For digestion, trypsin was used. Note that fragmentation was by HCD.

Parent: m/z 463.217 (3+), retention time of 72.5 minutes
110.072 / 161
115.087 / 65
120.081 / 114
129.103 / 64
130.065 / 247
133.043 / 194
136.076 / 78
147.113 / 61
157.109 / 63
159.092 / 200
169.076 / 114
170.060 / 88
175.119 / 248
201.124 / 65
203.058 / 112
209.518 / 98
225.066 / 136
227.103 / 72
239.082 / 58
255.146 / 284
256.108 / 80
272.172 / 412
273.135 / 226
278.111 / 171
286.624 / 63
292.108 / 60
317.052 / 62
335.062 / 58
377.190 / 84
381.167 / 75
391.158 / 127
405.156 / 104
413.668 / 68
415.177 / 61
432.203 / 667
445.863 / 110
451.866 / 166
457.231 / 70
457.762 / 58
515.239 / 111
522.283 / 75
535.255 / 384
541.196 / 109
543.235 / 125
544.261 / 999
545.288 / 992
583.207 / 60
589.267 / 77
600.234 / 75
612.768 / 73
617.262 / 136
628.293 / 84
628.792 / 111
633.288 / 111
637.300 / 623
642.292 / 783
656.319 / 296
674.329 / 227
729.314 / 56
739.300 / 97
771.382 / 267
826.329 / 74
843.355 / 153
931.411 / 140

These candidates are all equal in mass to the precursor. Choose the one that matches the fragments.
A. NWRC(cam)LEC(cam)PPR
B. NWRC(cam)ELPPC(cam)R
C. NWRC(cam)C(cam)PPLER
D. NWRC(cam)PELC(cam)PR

Choice D, NWRC(cam)PELC(cam)PR.

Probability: 0.99
Identified fragments:
imm(C(cam)): 133.043
y1-18: 157.109
imm(W): 159.092
y1: 175.119
PE internal: 227.103
y2-17: 255.146
y2: 272.172
a2: 273.135
y6-18^2: 377.190
b6-17^2: 413.668
y3-17: 415.177
y3: 432.203
b3: 457.231
y8-18^2: 535.255
RC(cam)PE internal: 543.235
y8^2: 544.261
y4: 545.288
a4: 589.267
b4-17: 600.234
b4: 617.262
y9-18^2: 628.293
y9-17^2: 628.792
y9^2: 637.300
y5-18: 656.319
y5: 674.329
y6: 771.382
b6-17: 826.329
b6: 843.355
y7: 931.411